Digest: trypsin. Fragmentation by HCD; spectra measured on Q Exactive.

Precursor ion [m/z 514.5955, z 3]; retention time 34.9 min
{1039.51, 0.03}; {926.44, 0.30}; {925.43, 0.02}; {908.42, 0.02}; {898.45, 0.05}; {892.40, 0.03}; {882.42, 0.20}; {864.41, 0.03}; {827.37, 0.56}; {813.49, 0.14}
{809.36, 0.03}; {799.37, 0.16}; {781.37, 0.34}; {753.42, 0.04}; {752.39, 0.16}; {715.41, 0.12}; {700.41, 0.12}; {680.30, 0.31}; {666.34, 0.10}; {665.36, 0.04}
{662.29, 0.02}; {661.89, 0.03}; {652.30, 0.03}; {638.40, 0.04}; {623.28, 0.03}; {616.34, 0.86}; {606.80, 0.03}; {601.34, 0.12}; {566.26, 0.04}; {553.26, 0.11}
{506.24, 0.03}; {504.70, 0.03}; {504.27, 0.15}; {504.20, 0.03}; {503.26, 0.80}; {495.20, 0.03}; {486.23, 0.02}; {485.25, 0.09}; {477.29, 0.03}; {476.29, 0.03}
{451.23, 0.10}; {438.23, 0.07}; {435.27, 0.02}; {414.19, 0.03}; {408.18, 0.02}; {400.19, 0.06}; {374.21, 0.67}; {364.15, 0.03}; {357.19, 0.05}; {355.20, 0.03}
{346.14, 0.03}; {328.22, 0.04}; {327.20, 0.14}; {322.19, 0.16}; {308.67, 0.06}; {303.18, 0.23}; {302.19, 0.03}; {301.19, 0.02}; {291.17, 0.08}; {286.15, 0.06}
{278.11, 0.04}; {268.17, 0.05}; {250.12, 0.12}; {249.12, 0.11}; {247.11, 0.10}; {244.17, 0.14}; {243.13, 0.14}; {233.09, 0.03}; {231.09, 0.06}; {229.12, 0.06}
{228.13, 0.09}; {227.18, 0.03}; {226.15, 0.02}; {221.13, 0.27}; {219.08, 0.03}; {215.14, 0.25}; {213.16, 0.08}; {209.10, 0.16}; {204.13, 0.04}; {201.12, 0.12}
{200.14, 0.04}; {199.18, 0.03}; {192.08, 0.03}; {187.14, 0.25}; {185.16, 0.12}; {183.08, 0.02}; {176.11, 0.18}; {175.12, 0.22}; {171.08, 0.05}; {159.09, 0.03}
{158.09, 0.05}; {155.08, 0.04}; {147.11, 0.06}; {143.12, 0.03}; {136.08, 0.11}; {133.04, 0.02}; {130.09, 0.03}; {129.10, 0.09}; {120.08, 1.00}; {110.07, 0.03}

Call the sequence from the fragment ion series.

Neutral mass 1540.765 Da (precursor m/z 514.5955, 3+).

y series, C-terminal end first, starting from the mass of water plus a proton (19.018):
y1 175.12: +156.10 = R
y? 303.18: +128.06 = maybe Q, or A + G; order not shown
y? 374.21: +71.03 = A
y? 503.26: +129.05 = E
y? 616.34: +113.08 = L/I
y? 715.41: +99.07 = V
The gap from the last y ion to the whole peptide (MH+) is 826.36, which corresponds to unidentified residues

For the b series, read from the N-terminus and start from a proton (1.007):
b2 209.10: +208.09 = maybe A + H; order not shown
b3 322.19: +113.09 = L/I
b4 451.23: +129.04 = E
b5 566.26: +115.03 = perhaps D
b6 623.28: +57.02 = G
b7 680.30: +57.02 = G
b8 827.37: +147.07 = F
b9 926.44: +99.07 = V
b10 1039.51: +113.07 = L/I

So far the sequence reads {208.09}LE{115.03}GGFVLEA{128.06}R, with masses in place of the unread parts. L = Leu or Ile.

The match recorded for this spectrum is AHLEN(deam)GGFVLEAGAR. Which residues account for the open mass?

208.09: AH, 208.096 by calculation
115.03: N(deam), 115.027 by calculation
128.06: GA, 128.059 by calculation
The peptide's calculated mass is 1540.763 Da.

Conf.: very strong
What each peak is:
  175.12 y(1)
  303.18 y(3)
  374.21 y(4)
  503.26 y(5)
  616.34 y(6)
  308.67 y(6)++
  715.41 y(7)
  209.10 b(2)
  322.19 b(3)
  451.23 b(4)
  566.26 b(5)
  623.28 b(6)
  680.30 b(7)
  827.37 b(8)
  414.19 b(8)++
  926.44 b(9)
  1039.51 b(10)
  158.09 y(1)-NH3
  286.15 y(3)-NH3
  357.19 y(4)-NH3
  485.25 y(5)-H2O
  486.23 y(5)-NH3
  662.29 b(7)-H2O
  809.36 b(8)-H2O
  652.30 a(7)
  799.37 a(8)
  898.45 a(9)
  185.16 int(VL-CO)
  213.16 int(VL)
  215.14 int(LE-CO)
  243.13 int(LE)
  110.07 imm(H)
  120.08 imm(F)